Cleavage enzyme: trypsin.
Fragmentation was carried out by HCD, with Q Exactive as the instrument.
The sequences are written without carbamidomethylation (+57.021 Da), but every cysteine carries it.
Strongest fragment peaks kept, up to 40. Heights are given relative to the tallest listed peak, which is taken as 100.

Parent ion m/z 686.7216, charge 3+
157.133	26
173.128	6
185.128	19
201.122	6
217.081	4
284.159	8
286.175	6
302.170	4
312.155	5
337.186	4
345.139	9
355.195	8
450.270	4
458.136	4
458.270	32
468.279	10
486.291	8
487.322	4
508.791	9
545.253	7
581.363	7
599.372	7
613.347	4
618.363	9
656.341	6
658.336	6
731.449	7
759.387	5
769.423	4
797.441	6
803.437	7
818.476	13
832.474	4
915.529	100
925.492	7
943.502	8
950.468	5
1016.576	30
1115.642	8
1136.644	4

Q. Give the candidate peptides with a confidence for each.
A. ALTSLLSEQVTPSLMNLLK
Confidence in the match: almost certain, 99%
Next best: none

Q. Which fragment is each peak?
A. 487.322 [y4]; 618.363 [y5]; 731.449 [y6]; 818.476 [y7]; 915.529 [y8]; 458.270 [y8^2]; 1016.576 [y9]; 508.791 [y9^2]; 1115.642 [y10]; 185.128 [b2]; 286.175 [b3]; 486.291 [b5]; 599.372 [b6]; 943.502 [b9]; 613.347 [y11-H2O^2]; 355.195 [b4-H2O]; 468.279 [b5-H2O]; 581.363 [b6-H2O]; 797.441 [b8-H2O]; 925.492 [b9-H2O]; 157.133 [a2]; 173.128 [internal SL-CO]; 201.122 [internal SL]; 217.081 [internal SE]; 284.159 [internal LTS-H2O]; 302.170 [internal LTS]; 345.139 [internal SEQ]; 656.341 [internal PSLMNL]

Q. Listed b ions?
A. b2, b3, b5, b6 and b9.

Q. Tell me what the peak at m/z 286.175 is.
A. The peak at m/z 286.175 is assigned to b3, which represents the first 3 residues (ALT), charge 1+.

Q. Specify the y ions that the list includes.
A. y4, y5, y6, y7, y8, y9 and y10.